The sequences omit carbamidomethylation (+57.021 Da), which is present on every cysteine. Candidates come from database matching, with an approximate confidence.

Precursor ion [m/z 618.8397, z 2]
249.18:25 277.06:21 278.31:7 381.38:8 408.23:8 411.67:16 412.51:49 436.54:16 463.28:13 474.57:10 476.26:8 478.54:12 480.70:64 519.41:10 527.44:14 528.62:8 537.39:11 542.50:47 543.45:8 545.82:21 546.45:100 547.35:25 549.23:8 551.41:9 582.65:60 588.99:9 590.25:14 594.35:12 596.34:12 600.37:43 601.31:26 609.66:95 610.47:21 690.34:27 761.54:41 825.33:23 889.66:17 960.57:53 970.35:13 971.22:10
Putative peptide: YIAQAYDK(+6.02)PR(+6.02)
Match probability: 99%
Modifications: a heavy SILAC label on K8 and a heavy SILAC label on R10; Formula: C44[13C]12H85N15O16; Calculated monoisotopic mass: 1235.6701 Da; Precursor mass error: -4.3 ppm; Backbone bonds with an ion: 8 of 9; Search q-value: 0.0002; Protein: Heat shock protein 75 kDa, mitochondrial (Trap1, Q9CQN1); Protein's organism: Mus musculus
Interpreted peaks:
mz,ion
249.18,a2
277.06,b2
278.31,y2
381.38,y6++
412.51,y3
476.26,b4
480.70,y8++ or b8++
527.44,y4
537.39,y9++
609.66,precursor-H2O++
690.34,y5
761.54,y6
825.33,b7
889.66,y7
960.57,y8

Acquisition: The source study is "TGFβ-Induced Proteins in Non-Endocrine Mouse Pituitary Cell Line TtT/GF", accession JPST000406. Sample from Mus musculus. Experimental condition: strain: TtT/GF; material: cultured cells; silac mix: vehicle (light) and TGFβ (heavy); fraction: fraction 20. The digesting enzyme was trypsin. The instrument used was LTQ Orbitrap. Fragment tolerance: 0.5 m/z.